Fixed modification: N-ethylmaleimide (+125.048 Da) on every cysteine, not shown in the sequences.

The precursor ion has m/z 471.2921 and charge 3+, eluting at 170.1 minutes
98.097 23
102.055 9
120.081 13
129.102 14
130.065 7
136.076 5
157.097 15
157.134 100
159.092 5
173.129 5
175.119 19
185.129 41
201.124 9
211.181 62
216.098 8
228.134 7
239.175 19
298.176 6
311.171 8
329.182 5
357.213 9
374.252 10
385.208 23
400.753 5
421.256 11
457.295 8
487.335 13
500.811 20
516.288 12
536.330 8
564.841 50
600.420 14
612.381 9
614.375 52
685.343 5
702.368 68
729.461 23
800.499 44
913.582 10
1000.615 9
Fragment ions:
ion	m/z
a2	157.134
y12^2	614.375
y11^2	564.841
y7	800.499
b2	185.129
y6	729.461
y9^2	500.811
y1	175.119
VG internal	157.097
y5	600.420
VG-CO internal	129.102
y4	487.335
y8	913.582
y3	374.252
y9	1000.615
E immonium	102.055
SL internal	201.124
y10^2	536.330
GAS internal	216.098
y8^2	457.295
VGA internal	228.134
SL-CO internal	173.129
y7^2	400.753
GASL internal	329.182
Best candidate: AIVGASLAEILAKR
Assignment confidence: very high
Alternative assignments: none
Mods: none
Theoretical neutral mass: 1410.8558 Da
Explained intensity: 64%
Neutral mass: 1410.854 Da
Order not fixed by the main ion series: A1-I2, A12-K13

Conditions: The material is from Drosophila melanogaster. Sample details: strain: S2R+; material: cells; genotype: control knockdown (lacZ dsRNA). Digestion protease: trypsin. Which instrument and fragmentation? Q Exactive Plus and HCD.